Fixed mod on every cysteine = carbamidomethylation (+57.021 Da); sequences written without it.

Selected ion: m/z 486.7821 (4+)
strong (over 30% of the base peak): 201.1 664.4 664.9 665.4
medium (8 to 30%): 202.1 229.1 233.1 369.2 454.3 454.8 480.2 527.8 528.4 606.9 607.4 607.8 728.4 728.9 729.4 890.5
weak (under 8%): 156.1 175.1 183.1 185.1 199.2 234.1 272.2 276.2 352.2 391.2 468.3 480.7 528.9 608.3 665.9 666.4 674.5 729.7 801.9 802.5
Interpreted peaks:
| m/z | ion |
|---|---|
| 175.1 | y_1 |
| 185.1 | y_3(2+) |
| 201.1 | a_2 |
| 229.1 | b_2 |
| 272.2 | y_2 |
| 369.2 | y_3 |
| 454.3 | y_8(2+) |
| 468.3 | y_4 |
| 527.8 | y_9(2+) |
| 606.9 | y_11(2+) |
| 664.9 | y_12(2+) |
| 728.4 | y_13(2+) |
| 801.9 | y_14(2+) |
| 890.5 | b_8 |
ID: DLLFKDSAFGLLRVPPR
Reliability: 0.99
Lower-ranked matches: none
Modified residues: none | Matched intensity: 49% | Backbone bonds with an ion: 11 of 16 | From protein: Serotransferrin (Tf, Q921I1) | Order taken from the database: D1-L2, S7-A8, G10-R13

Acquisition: The sample material stems from Mus musculus. Peptides were generated by digestion with trypsin. Fragments were measured at unit resolution, so match them within 0.5 m/z.